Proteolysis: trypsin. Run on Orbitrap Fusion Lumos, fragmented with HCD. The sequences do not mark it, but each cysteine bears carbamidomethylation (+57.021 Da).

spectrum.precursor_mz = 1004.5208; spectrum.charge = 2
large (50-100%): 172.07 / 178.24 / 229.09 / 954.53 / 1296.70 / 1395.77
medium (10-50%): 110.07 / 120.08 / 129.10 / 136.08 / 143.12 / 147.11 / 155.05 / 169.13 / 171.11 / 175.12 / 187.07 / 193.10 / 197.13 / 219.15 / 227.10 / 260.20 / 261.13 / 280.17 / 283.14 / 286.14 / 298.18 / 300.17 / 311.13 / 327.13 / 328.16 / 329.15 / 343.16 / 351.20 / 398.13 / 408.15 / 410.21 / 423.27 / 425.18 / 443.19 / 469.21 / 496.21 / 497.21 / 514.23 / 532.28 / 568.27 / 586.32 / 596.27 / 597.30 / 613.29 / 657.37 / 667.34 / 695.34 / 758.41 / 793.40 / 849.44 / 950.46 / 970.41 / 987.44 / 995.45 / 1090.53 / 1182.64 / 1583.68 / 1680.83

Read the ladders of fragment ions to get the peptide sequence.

The precursor's neutral mass is 2007.027 Da, given m/z 1004.5208 and charge 2+.

Start at 19.018 (water plus a proton) and follow the y series from the C-terminus:
y1 147.11: +128.09 = K
y2 260.20: +113.09 = L/I
y3 423.27: +163.07 = Y
y4 586.32: +163.05 = Y
y5 657.37: +71.05 = A
y6 758.41: +101.04 = T
y8 954.53: +196.12 = a gap that could be P + V
y10 1182.64: +228.11 = a gap that could be D + L/I, or E + V, or M + P
y11 1296.70: +114.06 = N
y12 1395.77: +99.07 = V
Delta mass, final y ion to intact peptide (MH+): 612.26 = an unassigned stretch

b fragments, read from the N-terminus, starting with one proton (1.007):
b2 172.07: +171.06 = a gap that could be G + N
b3 229.09: +57.02 = G
b4 328.16: +99.07 = V
b5 443.19: +115.03 = D
b6 514.23: +71.04 = A
b7 613.29: +99.06 = V

From these steps alone: [171.06]GVDAVVN[228.11][196.12]TAYYLK. L is written for L/I.

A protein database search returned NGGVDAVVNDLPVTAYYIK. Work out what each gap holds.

NG weighs 171.064, for the gap of 171.06.
DL weighs 228.111, for the gap of 228.11.
PV weighs 196.121, for the gap of 196.12.
Peptide mass: 2007.031 Da (calculated).

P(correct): 99%
Fragment ions:
| m/z | ion |
|---|---|
| 129.10 | y1-H2O |
| 136.08 | Imm-Y |
| 143.12 | internal AV-CO |
| 147.11 | y1 |
| 155.05 | b2-NH3 |
| 169.13 | internal PV-CO |
| 171.11 | internal AV |
| 172.07 | b2 |
| 187.07 | internal DA |
| 197.13 | internal PV |
| 229.09 | b3 |
| 260.20 | y2 |
| 280.17 | internal PVT-H2O |
| 286.14 | internal VDA |
| 298.18 | internal PVT |
| 300.17 | a4 |
| 311.13 | b4-NH3 |
| 327.13 | internal YY |
| 328.16 | b4 |
| 329.15 | internal VND |
| 343.16 | internal NDL |
| 423.27 | y3 |
| 425.18 | b5-H2O |
| 443.19 | b5 |
| 496.21 | b6-H2O |
| 497.21 | b6-NH3 |
| 514.23 | b6 |
| 532.28 | internal PVTAY |
| 586.32 | y4 |
| 596.27 | b7-NH3 |
| 613.29 | b7 |
| 657.37 | y5 |
| 695.34 | b8-NH3 |
| 758.41 | y6 |
| 954.53 | y8 |
| 1182.64 | y10 |
| 1296.70 | y11 |
| 1395.77 | y12 |